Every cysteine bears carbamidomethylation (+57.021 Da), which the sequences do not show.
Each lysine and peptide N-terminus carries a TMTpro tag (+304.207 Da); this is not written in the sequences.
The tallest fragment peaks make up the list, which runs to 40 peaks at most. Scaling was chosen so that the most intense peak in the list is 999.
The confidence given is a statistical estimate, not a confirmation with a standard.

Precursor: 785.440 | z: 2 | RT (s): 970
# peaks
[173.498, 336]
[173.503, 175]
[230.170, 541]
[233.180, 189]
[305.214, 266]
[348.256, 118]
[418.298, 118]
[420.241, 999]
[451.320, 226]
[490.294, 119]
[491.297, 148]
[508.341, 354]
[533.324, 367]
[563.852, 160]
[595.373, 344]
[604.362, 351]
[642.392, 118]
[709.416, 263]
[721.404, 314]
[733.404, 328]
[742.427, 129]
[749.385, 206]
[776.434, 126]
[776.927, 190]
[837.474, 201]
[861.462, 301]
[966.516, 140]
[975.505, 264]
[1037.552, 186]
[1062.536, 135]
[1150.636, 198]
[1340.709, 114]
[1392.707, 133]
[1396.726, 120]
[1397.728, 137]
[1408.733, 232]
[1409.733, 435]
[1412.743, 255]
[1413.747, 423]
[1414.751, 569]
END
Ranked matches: {"DLAEQNSGK": "99%"}
Modifications: only the fixed ones | Calculated monoisotopic mass: 1568.8655 Da | Matched intensity: 51% | Bonds covered: 8 of 8 | Protein match: VWFA and cache domain-containing protein 1 (Cachd1, A0A8I6A388) | Position in protein: 413-421 | Species: Rattus norvegicus | Precursor neutral mass: 1568.865 Da | Order not shown by the fragments: none
Assigned peaks:
cleaved tag 305.214
b1 420.241
y1 451.320
y2 508.341
b2 533.324
y3 595.373
b3 604.362
y4 709.416
b4 733.404
prec-H2O²⁺ 776.434
prec-NH3²⁺ 776.927
y5 837.474
b5 861.462
y6 966.516
b6 975.505
y7 1037.552
b7 1062.536
y8 1150.636

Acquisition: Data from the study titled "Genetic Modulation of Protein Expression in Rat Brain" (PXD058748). The sample was obtained from Rattus norvegicus. Conditions of this sample: material: whole brain. The sample was digested using trypsin. Instrument: Orbitrap Fusion (fragmentation by HCD).